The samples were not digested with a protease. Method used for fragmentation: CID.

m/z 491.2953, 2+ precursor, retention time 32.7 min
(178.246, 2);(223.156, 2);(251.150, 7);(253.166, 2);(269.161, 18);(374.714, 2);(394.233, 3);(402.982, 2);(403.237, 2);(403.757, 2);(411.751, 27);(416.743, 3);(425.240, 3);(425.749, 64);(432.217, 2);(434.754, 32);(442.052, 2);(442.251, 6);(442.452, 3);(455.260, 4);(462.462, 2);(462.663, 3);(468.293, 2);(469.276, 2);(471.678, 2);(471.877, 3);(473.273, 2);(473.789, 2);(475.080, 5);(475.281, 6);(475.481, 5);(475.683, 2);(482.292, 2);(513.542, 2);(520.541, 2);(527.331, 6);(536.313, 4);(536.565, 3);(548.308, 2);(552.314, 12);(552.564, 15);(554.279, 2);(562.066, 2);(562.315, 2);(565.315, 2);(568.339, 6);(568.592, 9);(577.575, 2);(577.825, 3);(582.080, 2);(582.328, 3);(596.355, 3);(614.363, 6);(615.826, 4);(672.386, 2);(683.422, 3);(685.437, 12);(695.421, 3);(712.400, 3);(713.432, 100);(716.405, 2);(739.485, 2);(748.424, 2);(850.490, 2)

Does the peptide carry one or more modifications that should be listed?
None.

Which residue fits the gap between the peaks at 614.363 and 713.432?
For a gap of 99.069, the match is valine (V), with residue mass 99.068.

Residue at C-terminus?
Residue: leucine or isoleucine (L/I).

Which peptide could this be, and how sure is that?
{"IRSAVSVHL": 0.99}

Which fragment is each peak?
y2 269.161, y4 455.260, y7 712.400, y8^2 434.754, b5 527.331, b6 614.363, b7 713.432, b8 850.490, b8^2 425.749, y2-H2O 251.150, b2-NH3 253.166, b6-H2O 596.355, b7-H2O 695.421, b8-H2O^2 416.743, a7 685.437, p-H2O^2 482.292